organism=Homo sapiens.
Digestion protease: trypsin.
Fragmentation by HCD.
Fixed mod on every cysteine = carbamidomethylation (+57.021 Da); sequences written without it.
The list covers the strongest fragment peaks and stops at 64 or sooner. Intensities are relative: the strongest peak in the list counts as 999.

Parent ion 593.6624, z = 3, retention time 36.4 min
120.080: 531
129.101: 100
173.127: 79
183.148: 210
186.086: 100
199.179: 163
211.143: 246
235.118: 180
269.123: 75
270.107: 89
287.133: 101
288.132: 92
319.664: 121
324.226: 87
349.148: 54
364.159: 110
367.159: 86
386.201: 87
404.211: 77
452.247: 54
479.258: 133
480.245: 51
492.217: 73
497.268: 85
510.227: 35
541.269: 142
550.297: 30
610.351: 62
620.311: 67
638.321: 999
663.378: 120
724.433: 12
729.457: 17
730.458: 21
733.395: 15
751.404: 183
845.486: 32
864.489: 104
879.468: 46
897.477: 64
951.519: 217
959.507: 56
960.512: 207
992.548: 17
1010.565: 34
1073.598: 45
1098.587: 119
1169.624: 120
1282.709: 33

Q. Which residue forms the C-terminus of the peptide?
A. K, that is, lysine.

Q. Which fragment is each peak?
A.
120.080,immonium F
129.101,y_1-H2O
183.148,internal PL-CO
186.086,b_2
211.143,internal PL
235.118,internal PH
269.123,b_3-H2O
270.107,b_3-NH3
287.133,b_3
319.664,y_5++
324.226,internal PLI
364.159,internal PHE
367.159,b_4-NH3
386.201,y_3-H2O
404.211,y_3
479.258,b_5-H2O
480.245,b_5-NH3
492.217,internal PHEQ
497.268,b_5
541.269,y_4
610.351,b_6
620.311,y_5-H2O
638.321,y_5
663.378,b_7-H2O
733.395,y_6-H2O
751.404,y_6
864.489,y_7
897.477,b_9-H2O
951.519,y_8
1010.565,b_10-H2O
1098.587,y_9
1169.624,y_10
1282.709,y_11

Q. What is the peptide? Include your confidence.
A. QGTPLIAFSLLPHEQK, very strong, 99%

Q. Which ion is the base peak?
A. The m/z 638.321 peak is y_5, meaning the last 5 residues (PHEQK), charge 1+.

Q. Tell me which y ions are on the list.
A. y3, y4, y5, y6, y7, y8, y9, y10 and y11.

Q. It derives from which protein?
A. Pre-rRNA-processing protein TSR1 homolog (TSR1, Q2NL82), residues 575 to 590.